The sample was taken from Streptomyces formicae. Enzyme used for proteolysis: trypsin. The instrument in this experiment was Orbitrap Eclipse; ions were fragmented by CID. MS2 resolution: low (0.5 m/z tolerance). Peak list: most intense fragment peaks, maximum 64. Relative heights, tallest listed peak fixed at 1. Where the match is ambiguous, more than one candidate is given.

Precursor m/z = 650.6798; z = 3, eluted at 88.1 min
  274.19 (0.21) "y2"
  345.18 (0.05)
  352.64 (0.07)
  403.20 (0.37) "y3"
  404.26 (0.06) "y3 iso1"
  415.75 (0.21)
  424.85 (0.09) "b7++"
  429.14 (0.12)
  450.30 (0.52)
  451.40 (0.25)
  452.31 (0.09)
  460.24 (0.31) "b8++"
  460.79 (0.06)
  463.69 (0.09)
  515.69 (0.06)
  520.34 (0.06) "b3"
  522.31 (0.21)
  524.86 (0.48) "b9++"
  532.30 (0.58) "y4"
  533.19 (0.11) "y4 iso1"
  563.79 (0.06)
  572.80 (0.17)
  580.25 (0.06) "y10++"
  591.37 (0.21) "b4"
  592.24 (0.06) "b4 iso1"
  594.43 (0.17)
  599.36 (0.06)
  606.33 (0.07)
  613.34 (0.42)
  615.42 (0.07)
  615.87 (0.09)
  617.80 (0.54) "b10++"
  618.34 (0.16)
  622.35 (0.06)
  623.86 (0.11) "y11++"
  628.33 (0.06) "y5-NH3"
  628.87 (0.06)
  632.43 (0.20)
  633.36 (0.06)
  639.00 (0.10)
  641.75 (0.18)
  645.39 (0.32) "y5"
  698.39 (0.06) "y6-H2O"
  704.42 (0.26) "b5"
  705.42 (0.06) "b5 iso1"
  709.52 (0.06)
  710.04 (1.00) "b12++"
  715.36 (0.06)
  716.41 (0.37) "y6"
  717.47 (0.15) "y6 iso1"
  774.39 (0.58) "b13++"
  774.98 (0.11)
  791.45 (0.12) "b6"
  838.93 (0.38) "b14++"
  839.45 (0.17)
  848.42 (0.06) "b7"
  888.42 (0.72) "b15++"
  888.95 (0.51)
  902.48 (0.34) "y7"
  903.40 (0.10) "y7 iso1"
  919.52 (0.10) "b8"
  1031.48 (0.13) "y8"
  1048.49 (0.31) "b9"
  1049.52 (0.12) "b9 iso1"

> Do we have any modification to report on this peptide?
Yes, this peptide carries a TMTpro tag on the N-terminus.

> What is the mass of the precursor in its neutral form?
From (m/z − 1.00728) × 3 we get 1949.018 Da.

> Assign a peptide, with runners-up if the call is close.
* [+304.2071]-GSAALSGAEWALEEVR, probability 0.99

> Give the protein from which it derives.
Putative oxidoreductase (KY5_4350, A0A291QCR2), residues 55 to 70.

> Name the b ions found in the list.
b3, b4, b5, b6, b7, b8, b9, b10, b12, b13, b14 and b15.

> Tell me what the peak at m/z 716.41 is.
Assignment for m/z 716.41: y6, i.e. the last 6 residues (ALEEVR), charge 1+.

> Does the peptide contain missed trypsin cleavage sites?
No missed cleavages.